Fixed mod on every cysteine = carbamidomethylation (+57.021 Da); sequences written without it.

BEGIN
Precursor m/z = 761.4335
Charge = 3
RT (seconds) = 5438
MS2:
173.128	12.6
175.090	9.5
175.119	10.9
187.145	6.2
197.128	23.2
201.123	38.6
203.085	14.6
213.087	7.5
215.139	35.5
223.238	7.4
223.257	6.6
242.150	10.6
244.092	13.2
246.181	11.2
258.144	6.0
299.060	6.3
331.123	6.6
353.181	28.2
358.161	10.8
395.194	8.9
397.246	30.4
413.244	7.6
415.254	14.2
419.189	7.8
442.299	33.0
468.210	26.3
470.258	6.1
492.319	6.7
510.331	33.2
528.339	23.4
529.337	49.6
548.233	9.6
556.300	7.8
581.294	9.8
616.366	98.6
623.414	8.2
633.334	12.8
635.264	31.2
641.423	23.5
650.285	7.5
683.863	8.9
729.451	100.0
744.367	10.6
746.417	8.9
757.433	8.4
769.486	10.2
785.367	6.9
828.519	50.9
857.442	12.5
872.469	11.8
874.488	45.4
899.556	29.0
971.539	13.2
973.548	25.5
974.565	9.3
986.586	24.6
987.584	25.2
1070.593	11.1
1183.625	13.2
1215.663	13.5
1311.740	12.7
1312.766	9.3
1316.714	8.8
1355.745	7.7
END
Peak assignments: y2 +VK = 246.181, y3^2+ +V = 173.128, y4 +P = 442.299, y5 +S = 529.337, y6 +S = 616.366, y7 +L = 729.451, y8 +V = 828.519, y9 +A = 899.556, y10 +S = 986.586, y13 +PDL = 1311.740, b2 +SL = 201.123, b4 +LT = 415.254, b5 +L = 528.339, b6 +L = 641.423, b7 +Q = 769.486, b9 +DS = 971.539, b11 +PD = 1183.625, b4-H2O = 397.246, b5-H2O = 510.331, b6-H2O = 623.414, internal-LT-CO = 187.145, internal-PV = 197.128, internal-PD = 213.087, internal-LT = 215.139, internal-LQ = 242.150, internal-QD = 244.092, internal-SAV = 258.144, internal-QDS = 331.123, internal-LLQD = 470.258, y10 iso1 = 987.584
First choice: SLLTLLQDSPDLSAVLSSPVVK (99%)
Modifications: none
Calculated monoisotopic mass: 2281.2781 Da
Precursor error: +0.3 ppm
Intensity explained: 64%
Backbone bonds with an ion: 16 of 21
Protein match: ATP synthase subunit delta (atpH, P27180)
Neutral mass: 2281.279 Da
Order not fixed by the main ion series: S1-L2, L3-T4, D8-S9, P10-D11, V21-K22

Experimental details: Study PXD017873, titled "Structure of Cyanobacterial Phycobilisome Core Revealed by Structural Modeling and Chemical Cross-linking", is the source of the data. Origin (species): Synechocystis sp. PCC 6803 substr. GT-S. Sample details: treatment: BS3 chemical cross-linking. Enzymatic digestion was performed using trypsin. What were the spectra measured on? Q Exactive HF.